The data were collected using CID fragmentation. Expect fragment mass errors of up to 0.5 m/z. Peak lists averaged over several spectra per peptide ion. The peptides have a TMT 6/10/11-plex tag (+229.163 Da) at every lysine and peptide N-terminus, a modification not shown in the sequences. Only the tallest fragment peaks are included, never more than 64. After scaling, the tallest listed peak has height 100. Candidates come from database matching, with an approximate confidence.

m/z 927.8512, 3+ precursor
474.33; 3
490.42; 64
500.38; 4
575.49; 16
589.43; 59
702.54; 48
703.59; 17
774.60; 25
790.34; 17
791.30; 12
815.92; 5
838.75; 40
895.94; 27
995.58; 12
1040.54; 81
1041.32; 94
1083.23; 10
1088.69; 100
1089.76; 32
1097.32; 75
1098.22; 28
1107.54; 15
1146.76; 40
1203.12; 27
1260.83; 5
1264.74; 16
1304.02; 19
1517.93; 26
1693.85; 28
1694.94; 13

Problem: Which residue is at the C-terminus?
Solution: K, lysine.

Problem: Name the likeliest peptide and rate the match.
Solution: FSTQVKDEEGNPAFALVNK
Conf.: 0.99

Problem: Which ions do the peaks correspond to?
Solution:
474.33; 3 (n/a)
490.42; 64 (y2)
500.38; 4 (n/a)
575.49; 16 (b6²⁺)
589.43; 59 (y3)
702.54; 48 (y4)
703.59; 17 (y4 M+1)
774.60; 25 (b5-H2O)
790.34; 17 (b10²⁺)
791.30; 12 (n/a)
815.92; 5 (n/a)
838.75; 40 (b11-H2O²⁺)
895.94; 27 (b12²⁺)
995.58; 12 (y14²⁺)
1040.54; 81 (b15²⁺)
1041.32; 94 (n/a)
1083.23; 10 (n/a)
1088.69; 100 (y8)
1089.76; 32 (y8 M+1)
1097.32; 75 (b16²⁺)
1098.22; 28 (n/a)
1107.54; 15 (n/a)
1146.76; 40 (b17²⁺)
1203.12; 27 (y18²⁺)
1260.83; 5 (n/a)
1264.74; 16 (b7)
1304.02; 19 (n/a)
1517.93; 26 (y12)
1693.85; 28 (b11)
1694.94; 13 (b11 M+1)